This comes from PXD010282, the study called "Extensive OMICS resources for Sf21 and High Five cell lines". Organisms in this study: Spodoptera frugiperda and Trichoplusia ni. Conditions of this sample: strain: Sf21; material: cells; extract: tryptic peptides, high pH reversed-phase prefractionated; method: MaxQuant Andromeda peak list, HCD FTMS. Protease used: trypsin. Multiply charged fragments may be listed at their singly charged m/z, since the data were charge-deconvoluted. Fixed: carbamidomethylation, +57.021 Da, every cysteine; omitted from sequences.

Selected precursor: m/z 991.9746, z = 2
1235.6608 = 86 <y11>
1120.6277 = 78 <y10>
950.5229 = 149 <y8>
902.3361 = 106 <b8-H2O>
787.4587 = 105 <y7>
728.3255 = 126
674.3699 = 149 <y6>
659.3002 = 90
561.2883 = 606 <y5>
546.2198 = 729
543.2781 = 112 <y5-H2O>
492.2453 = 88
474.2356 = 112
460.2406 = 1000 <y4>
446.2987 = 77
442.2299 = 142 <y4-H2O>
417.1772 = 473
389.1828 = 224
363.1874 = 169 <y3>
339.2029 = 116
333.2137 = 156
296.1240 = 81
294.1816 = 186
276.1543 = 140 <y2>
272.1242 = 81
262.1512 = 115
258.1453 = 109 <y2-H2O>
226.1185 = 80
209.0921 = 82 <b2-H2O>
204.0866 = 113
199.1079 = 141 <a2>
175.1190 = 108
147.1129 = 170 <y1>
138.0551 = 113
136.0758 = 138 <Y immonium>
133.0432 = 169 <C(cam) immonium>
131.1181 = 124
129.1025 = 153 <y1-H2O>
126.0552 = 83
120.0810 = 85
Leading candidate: EPLCTM[Oxidation]DGIYLITPSEK [99%]
PTMs: oxidation on M6
Chemical formula: C86H139N19O30S2
Calculated monoisotopic mass: 1981.9377 Da
Mass error: -1.5 ppm
Cleavages seen: 10 of 16
Order taken from the database: E1-M6, G8-I9